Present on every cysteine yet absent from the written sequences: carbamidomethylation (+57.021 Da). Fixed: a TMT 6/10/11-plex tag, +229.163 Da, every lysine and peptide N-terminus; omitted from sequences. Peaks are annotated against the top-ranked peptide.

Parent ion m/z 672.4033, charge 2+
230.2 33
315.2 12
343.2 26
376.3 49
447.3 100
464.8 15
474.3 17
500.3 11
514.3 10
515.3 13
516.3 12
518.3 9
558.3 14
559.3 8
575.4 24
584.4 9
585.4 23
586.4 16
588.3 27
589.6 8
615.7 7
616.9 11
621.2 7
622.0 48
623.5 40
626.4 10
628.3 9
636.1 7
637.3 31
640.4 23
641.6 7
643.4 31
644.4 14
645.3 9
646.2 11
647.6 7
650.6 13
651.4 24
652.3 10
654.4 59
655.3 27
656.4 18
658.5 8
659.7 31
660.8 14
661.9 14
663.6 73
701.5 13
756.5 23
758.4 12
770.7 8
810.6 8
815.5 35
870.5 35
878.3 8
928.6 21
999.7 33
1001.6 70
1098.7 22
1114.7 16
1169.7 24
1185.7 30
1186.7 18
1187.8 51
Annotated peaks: {"y6": 586.4, "y7": 643.4, "y8": 756.5, "y9": 870.5, "y10": 1001.6, "b1": 343.2, "b2": 474.3, "b3": 588.3, "b4": 701.5, "b5": 758.4, "b6": 815.5, "b7": 928.6, "b8": 999.7, "b9": 1098.7, "b10": 1169.7, "y7-NH3": 626.4, "a1": 315.2, "precursor-H2O^2+": 663.6, "y7 M+1": 644.4}
Rank 1: LMNLGGLAVAR, probability 99%
PTMs: only the fixed ones | Formula: C56[13C]4H107N16[15N]O15S | Theoretical neutral mass: 1342.7958 Da | Mass error: -2.8 ppm | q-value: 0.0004 | Neutral mass: 1342.792 Da | Residues whose order the peaks leave open: none

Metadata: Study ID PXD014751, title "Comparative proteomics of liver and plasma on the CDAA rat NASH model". The specimen is from Rattus norvegicus. Experimental condition: strain: Han Wistar (RjHan:WI); time: 12 weeks on diet; diet: CDAA and CSAA animals mixed in one TMT plex. The digestion used trypsin. Instrument used: Orbitrap Fusion Lumos. Fragmentation used: CID. Fragment masses are of low resolution, good to about 0.5 m/z.